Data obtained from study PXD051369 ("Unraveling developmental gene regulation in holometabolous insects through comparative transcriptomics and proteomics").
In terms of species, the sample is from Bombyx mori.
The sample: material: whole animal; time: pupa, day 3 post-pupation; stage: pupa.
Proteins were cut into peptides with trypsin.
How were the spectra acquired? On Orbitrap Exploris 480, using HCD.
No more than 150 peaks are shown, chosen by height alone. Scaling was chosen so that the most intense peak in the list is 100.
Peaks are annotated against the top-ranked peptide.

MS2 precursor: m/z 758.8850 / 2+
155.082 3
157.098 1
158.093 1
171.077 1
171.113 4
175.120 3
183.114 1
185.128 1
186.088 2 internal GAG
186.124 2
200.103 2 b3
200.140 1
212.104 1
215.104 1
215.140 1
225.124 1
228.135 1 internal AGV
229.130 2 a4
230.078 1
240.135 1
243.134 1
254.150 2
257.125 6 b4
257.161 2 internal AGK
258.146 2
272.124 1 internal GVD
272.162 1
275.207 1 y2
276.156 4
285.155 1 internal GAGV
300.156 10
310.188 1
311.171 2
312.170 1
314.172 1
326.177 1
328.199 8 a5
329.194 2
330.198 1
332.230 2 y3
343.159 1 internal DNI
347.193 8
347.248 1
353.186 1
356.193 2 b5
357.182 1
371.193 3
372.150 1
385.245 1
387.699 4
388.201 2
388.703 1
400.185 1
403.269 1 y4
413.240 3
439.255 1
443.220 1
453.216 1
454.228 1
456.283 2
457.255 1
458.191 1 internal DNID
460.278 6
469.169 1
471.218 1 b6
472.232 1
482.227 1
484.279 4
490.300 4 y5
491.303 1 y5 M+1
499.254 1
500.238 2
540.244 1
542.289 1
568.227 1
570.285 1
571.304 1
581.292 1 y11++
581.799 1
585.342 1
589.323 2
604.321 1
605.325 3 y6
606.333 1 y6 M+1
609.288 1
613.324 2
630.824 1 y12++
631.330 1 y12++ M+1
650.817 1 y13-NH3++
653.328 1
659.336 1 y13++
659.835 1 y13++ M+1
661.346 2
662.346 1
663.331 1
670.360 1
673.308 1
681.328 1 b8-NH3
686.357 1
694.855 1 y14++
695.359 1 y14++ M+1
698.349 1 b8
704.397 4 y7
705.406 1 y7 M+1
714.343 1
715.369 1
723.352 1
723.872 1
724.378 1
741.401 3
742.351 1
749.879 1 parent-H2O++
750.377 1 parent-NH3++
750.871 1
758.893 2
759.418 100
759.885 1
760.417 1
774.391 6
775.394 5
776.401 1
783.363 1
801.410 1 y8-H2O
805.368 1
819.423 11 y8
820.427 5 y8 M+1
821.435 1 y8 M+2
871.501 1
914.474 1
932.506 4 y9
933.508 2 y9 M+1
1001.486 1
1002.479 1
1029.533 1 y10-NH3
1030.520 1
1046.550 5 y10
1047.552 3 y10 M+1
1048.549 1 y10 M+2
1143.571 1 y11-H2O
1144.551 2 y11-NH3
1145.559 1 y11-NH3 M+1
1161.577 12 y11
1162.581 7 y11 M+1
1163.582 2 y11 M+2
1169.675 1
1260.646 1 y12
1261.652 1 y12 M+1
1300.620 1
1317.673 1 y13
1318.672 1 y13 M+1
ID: AGAGVDNIDVDSAGKK
Confidence: firm
Lower-ranked matches: none
Theoretical neutral mass: 1515.7529 Da
Explained intensity: 33%
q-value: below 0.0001
Order taken from the database: A1-G2